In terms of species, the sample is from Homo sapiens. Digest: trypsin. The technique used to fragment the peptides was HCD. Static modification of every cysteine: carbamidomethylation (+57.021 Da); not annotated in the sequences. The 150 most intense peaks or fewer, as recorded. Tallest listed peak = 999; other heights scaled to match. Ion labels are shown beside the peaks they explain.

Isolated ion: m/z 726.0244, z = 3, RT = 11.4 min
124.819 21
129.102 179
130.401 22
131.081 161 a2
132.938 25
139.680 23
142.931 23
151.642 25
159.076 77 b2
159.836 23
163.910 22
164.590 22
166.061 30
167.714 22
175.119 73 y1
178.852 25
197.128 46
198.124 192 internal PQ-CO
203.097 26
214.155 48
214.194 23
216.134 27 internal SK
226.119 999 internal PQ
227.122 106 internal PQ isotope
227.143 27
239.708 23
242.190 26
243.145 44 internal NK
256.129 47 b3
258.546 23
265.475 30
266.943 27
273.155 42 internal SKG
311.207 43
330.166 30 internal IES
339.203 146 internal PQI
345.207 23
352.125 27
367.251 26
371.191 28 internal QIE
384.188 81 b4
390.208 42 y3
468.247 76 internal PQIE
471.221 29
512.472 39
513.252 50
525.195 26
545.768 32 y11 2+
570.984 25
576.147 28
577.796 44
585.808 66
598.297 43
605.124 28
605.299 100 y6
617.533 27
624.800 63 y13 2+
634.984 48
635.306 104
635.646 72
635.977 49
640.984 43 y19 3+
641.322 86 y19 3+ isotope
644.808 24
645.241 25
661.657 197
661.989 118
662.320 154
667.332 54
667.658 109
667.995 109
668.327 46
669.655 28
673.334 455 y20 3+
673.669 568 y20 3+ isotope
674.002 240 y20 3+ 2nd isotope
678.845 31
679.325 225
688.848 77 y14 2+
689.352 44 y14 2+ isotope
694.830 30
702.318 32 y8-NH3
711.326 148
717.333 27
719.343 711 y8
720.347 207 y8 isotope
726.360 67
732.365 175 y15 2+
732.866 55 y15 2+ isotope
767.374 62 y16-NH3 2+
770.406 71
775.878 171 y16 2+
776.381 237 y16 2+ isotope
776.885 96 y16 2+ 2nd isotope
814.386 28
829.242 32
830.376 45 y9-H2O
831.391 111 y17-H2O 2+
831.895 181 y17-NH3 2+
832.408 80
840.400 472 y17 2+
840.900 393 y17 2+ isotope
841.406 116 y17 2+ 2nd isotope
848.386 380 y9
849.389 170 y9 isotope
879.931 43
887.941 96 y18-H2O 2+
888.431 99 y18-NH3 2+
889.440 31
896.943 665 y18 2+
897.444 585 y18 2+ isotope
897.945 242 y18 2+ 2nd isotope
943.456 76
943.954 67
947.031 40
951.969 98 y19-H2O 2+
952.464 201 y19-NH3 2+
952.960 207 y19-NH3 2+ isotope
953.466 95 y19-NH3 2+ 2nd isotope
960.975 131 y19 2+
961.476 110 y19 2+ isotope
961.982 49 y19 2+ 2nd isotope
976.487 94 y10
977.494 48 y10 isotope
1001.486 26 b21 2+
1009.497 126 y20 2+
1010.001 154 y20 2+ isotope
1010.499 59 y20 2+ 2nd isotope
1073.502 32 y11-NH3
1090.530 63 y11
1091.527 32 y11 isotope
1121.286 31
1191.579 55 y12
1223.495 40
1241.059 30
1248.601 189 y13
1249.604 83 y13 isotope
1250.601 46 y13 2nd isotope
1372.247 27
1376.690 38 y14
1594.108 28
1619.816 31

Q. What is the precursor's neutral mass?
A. The expression (m/z − 1.00728) × 3 evaluates to 2175.051 Da.

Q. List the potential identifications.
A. SAPQIESSKGTNKEGGGSANTR
Match probability: 99%